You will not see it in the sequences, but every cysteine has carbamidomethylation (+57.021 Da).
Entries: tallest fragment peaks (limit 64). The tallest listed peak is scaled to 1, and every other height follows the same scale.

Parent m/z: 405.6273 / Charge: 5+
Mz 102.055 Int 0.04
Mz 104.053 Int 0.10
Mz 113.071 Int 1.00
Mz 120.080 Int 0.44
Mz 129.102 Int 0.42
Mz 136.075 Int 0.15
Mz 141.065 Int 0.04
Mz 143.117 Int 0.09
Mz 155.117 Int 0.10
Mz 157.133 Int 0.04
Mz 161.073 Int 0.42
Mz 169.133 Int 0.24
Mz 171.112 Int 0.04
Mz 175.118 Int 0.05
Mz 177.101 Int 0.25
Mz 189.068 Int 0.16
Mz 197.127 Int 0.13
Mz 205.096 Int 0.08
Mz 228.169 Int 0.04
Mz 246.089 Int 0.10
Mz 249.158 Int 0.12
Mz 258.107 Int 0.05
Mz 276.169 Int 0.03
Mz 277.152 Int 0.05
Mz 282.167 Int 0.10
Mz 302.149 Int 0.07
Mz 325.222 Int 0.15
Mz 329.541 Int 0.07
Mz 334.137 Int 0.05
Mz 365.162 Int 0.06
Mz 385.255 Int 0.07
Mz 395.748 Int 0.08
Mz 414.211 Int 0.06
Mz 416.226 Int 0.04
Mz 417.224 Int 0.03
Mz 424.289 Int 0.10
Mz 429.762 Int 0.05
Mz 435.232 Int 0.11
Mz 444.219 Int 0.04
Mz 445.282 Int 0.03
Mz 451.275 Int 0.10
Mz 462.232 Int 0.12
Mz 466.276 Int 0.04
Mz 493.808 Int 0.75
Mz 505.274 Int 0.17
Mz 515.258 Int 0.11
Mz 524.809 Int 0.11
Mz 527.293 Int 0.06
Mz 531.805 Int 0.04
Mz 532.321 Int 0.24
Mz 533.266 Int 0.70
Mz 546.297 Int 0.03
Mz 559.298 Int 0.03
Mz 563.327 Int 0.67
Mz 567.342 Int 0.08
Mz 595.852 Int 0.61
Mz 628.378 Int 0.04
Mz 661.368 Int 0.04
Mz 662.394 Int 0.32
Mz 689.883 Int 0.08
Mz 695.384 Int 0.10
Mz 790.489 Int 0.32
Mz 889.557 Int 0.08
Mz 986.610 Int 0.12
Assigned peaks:
466.28,y3 +YRK
563.33,y4 +P
282.17,y4++
662.39,y5 +V
790.49,y6 +K
395.75,y6++
889.56,y7 +V
445.28,y7++
986.61,y8 +P
493.81,y8++
329.54,y8+++
567.34,y9++ +F
595.85,y10++ +G
661.37,y11++ +M
689.88,y12++ +G
276.17,b2 +KF
462.23,b4 +GE
533.27,b5 +A
129.10,y1-H2O
546.30,y4-NH3
444.22,b4-H2O
515.26,b5-H2O
505.27,a5
143.12,int IG-CO
161.07,int GM-CO
169.13,int PV-CO
171.11,int IG
177.10,int FG-CO
189.07,int GM
197.13,int PV
205.10,int FG
228.17,int VK
246.09,int GMG
258.11,int GEA
302.15,int GFP
325.22,int PVK
334.14,int FGE
417.22,int PYR
424.29,int PVKV
102.06,immonium E
104.05,immonium M
120.08,immonium F
136.08,immonium Y
Candidates, best first:
1. KFGEAIGMGFPVKVPYRK (0.99)
Modified residues: none
Elemental formula: C96H150N24O22S
Monoisotopic mass: 2023.1077 Da
Error: -3.8 ppm
Matched intensity: 76%
Taxon: Homo sapiens
Residues the ladder does not order: K1-F2, G3-E4, Y16-K18

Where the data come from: The sample was taken from Homo sapiens. Sample details: extract: whole proteome; method: triplex SILAC (light/medium/heavy), basic reversed-phase fractionation, Q Exactive; silac mix: light lenalidomide 1 uM, medium lenalidomide 10 uM, heavy DMSO; fraction: 19. Digestion was done with trypsin. Fragmented using HCD.